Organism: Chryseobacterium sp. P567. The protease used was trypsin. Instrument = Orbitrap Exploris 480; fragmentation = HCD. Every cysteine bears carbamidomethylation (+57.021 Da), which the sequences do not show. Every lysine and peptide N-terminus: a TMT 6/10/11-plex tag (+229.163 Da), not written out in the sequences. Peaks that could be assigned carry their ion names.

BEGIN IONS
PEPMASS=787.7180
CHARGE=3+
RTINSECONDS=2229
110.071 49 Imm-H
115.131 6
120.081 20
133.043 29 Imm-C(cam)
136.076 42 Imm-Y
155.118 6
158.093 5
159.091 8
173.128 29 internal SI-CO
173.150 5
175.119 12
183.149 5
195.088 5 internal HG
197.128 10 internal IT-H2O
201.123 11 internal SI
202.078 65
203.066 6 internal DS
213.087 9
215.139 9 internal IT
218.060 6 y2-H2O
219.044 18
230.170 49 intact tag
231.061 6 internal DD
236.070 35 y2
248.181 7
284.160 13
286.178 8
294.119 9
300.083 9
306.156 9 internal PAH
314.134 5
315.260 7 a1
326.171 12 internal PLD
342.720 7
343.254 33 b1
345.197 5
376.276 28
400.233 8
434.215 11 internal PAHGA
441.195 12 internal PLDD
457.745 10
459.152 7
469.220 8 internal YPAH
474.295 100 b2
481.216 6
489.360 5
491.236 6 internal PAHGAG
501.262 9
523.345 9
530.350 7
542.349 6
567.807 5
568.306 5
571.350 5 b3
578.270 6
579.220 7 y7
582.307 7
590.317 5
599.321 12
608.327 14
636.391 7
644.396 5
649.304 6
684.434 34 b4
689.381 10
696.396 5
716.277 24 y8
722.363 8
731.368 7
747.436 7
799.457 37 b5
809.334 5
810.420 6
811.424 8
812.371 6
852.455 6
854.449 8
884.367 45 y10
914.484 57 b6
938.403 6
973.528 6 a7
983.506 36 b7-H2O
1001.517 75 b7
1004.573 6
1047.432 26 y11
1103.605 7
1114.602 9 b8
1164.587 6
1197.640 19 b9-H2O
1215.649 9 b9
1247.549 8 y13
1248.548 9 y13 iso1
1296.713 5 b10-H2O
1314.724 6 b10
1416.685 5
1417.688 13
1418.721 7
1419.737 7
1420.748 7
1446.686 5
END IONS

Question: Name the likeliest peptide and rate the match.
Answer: IMPLDDSITVYPAHGAGSACG
How sure: almost certain, 99%

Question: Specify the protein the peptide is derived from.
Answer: MBL fold metallo-hydrolase (EU348_13680, A0A411DP71, Chryseobacterium indologenes), residues 169 to 189 (other genes whose proteins hold it: 4).

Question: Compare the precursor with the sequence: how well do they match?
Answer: Compared with the calculated m/z (787.7187), the error amounts to -0.9 ppm.